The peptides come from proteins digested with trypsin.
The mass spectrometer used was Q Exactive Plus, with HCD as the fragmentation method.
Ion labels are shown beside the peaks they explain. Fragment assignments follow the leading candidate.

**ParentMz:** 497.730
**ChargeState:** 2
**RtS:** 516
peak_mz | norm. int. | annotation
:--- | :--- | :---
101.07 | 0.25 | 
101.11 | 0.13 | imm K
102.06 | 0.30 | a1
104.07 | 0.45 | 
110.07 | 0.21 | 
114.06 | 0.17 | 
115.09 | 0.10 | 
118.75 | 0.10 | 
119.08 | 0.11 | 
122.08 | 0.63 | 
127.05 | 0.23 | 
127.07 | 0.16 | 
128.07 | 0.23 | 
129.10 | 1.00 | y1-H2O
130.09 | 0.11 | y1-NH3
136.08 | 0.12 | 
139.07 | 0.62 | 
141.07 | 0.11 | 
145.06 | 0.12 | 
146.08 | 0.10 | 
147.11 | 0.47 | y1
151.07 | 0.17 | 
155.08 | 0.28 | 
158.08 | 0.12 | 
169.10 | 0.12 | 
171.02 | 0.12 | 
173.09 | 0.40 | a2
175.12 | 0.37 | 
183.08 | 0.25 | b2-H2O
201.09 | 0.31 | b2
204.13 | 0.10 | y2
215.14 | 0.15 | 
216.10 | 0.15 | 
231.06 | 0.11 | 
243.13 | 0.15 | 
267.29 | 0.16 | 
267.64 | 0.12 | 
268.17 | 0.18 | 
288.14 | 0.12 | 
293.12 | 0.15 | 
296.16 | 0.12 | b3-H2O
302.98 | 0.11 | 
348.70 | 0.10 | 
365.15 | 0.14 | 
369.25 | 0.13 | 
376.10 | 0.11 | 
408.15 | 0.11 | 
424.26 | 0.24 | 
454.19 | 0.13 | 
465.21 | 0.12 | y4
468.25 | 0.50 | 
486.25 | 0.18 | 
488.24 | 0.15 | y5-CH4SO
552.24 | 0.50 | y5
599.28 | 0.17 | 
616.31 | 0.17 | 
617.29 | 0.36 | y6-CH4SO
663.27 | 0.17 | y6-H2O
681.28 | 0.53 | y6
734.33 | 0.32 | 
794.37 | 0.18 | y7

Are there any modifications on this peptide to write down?
Yes, the following: oxidation on M6.

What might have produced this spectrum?
EAIESM[Oxidation]NGK
Match probability: 0.99

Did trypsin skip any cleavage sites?
The peptide contains none.